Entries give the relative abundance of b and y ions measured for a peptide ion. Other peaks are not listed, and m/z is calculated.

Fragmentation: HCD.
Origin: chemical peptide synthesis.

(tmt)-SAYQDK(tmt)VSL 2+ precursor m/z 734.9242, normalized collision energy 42
<peaks>
794.39/100 = b(5)
317.20/92 = b(1)
388.24/91 = b(2)
675.46/56 = y(4)
551.30/52 = b(3)
576.33/45 = b(6)++
679.36/29 = b(4)
576.83/16 = y(8)++
790.49/14 = y(5)
625.86/13 = b(7)++
669.38/9 = b(8)++
918.55/9 = y(6)
1152.65/8 = y(8)
1081.61/7 = y(7)
318.20/6 = y(3)
219.13/3 = y(2)
132.10/2 = y(1)
</peaks>

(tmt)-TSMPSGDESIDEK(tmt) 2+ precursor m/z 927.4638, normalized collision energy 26
<peaks>
505.32/100 = y(2)
1305.64/95 = y(10)
549.29/93 = b(3)
1349.61/70 = b(11)
905.42/60 = b(7)
949.50/46 = y(6)
376.28/29 = y(1)
331.22/24 = b(1)
418.25/23 = b(2)
820.46/17 = y(5)
620.35/16 = y(3)
1523.71/15 = y(12)
1034.47/14 = b(8)
1478.65/14 = b(12)
1436.68/12 = y(11)
1121.55/11 = y(8)
653.32/10 = y(10)++
1234.58/9 = b(10)
1208.58/6 = y(9)
790.40/4 = b(6)
646.34/3 = b(4)
718.84/3 = y(11)++
1064.53/3 = y(7)
</peaks>

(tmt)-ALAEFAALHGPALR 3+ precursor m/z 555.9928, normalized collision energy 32
<peaks>
513.31/100 = y(5)
325.69/73 = y(6)++
650.37/70 = y(6)
614.37/45 = b(4)
903.51/39 = b(7)
456.29/25 = y(4)
761.44/24 = b(5)
832.48/20 = b(6)
1016.60/18 = b(8)
577.33/17 = b(9)++
763.46/14 = y(7)
382.23/13 = y(7)++
605.84/13 = b(10)++
417.75/11 = y(8)++
175.12/10 = y(1)
834.49/10 = y(8)
485.33/8 = b(3)
453.27/6 = y(9)++
526.80/6 = y(10)++
905.53/5 = y(9)
414.29/4 = b(2)
689.89/4 = b(12)++
746.43/3 = b(13)++
301.21/2 = b(1)
683.39/1 = y(13)++
</peaks>

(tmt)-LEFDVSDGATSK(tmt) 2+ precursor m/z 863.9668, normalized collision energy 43
<peaks>
734.39/100 = b(4)
472.30/63 = b(2)
343.25/50 = b(1)
692.41/45 = y(5)
463.31/30 = y(2)
376.28/29 = y(1)
564.36/20 = y(3)
1035.52/20 = b(7)
619.37/16 = b(3)
894.47/13 = y(7)
833.46/11 = b(5)
993.54/10 = y(8)
1092.54/9 = b(8)
807.44/7 = y(6)
920.49/6 = b(6)
635.39/5 = y(4)
1163.58/4 = b(9)
1108.57/3 = y(9)
1255.64/2 = y(10)
1264.63/2 = b(10)
</peaks>

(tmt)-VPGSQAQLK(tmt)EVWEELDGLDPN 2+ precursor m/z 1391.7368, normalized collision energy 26
<peaks>
1277.18/100 = b(19)++
1134.62/41 = b(16)++
329.24/21 = b(1)
1219.67/20 = b(18)++
1227.62/11 = y(20)++
1077.10/7 = b(15)++
230.11/5 = y(2)
1020.56/5 = b(14)++
1163.13/4 = b(17)++
956.04/3 = b(13)++
345.14/2 = y(3)
698.40/2 = b(5)
743.36/2 = y(7)
798.48/2 = b(11)++
891.52/2 = b(12)++
1187.52/2 = y(10)
1325.71/2 = b(20)++
630.27/1 = y(6)
748.95/1 = b(10)++
769.44/1 = b(6)
872.40/1 = y(8)
897.50/1 = b(7)
1010.58/1 = b(8)
1367.84/1 = b(9)
1595.95/1 = b(11)
</peaks>

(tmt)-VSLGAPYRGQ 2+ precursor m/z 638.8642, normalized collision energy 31
<peaks>
948.49/100 = y(9)
657.41/95 = b(5)
329.24/54 = b(1)
537.32/41 = b(8)++
748.37/37 = y(7)
586.38/34 = b(4)
416.27/27 = b(2)
565.83/23 = b(9)++
620.32/22 = y(5)
529.35/20 = b(3)
861.46/17 = y(8)
917.53/13 = b(7)
204.10/10 = y(2)
691.35/8 = y(6)
147.08/6 = y(1)
754.47/3 = b(6)
</peaks>

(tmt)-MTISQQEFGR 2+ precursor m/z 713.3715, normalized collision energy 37
<peaks>
575.34/100 = b(3)
379.21/89 = y(3)
462.26/87 = b(2)
1065.53/84 = y(9)
361.21/78 = b(1)
175.12/69 = y(1)
851.40/60 = y(7)
790.43/59 = b(5)
662.37/55 = b(4)
1047.53/55 = b(7)
964.48/40 = y(8)
918.49/37 = b(6)
1251.62/31 = b(9)
232.14/17 = y(2)
508.25/17 = y(4)
636.31/17 = y(5)
764.37/14 = y(6)
1194.60/9 = b(8)
</peaks>

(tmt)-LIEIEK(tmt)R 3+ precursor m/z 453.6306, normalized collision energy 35
<peaks>
266.69/100 = y(2)++
585.38/44 = b(3)
387.76/43 = y(4)++
175.12/34 = y(1)
343.25/25 = b(1)
456.34/22 = b(2)
592.89/18 = b(6)++
508.82/14 = y(6)++
827.51/14 = b(5)
698.46/10 = b(4)
452.28/3 = y(5)++
532.38/3 = y(2)
331.21/2 = y(3)++
903.55/2 = y(5)
1016.63/2 = y(6)
661.42/1 = y(3)
774.50/1 = y(4)
</peaks>